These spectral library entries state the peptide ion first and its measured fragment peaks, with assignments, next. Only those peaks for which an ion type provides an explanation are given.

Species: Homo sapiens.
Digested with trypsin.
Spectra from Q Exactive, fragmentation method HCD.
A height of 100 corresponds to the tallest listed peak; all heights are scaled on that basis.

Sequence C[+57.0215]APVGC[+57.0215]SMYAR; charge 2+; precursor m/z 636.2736
112.087 6 Imm-R-NH3
133.043 100 a(1)
136.076 15 Imm-Y
158.092 9 y(1)-NH3
175.119 25 y(1)
204.080 53 a(2)
232.075 13 b(2)
329.126 9 b(3)
627.292 7 y(5)
787.329 6 y(6)
844.343 49 y(7)
943.416 13 y(8)
1040.466 33 y(9)
ID confidence: 99%